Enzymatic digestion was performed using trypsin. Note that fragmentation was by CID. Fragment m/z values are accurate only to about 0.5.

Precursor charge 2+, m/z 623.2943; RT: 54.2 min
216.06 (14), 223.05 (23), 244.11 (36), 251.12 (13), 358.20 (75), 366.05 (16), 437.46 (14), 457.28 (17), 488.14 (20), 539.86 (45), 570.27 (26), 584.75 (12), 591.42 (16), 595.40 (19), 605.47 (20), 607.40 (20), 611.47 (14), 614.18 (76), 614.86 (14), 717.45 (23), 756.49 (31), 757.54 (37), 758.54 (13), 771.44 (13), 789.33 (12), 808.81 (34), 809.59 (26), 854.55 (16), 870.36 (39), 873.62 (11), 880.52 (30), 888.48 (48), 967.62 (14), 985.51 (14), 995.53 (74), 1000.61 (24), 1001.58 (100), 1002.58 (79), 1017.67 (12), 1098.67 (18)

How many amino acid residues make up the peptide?
The peptide is 10 residues long.

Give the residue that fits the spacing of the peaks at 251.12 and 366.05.
The interval measures 114.93 and matches aspartate (D), residue mass 115.03.

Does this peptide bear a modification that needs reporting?
Yes, modified as follows: oxidation on M5.

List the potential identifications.
* SYDYM(+15.99)LVNPK [99%]

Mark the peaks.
{"y2": 244.11, "y3": 358.20, "y4": 457.28, "y5": 570.27, "y6": 717.45, "y7": 880.52, "y8": 995.53, "b2": 251.12, "b3": 366.05, "b6": 789.33, "b7": 888.48, "b6-H2O": 771.44, "b7-H2O": 870.36, "b8-NH3": 985.51, "a2": 223.05, "precursor-H2O²⁺": 614.18}

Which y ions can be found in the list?
y2, y3, y4, y5, y6, y7 and y8.

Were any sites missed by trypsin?
No.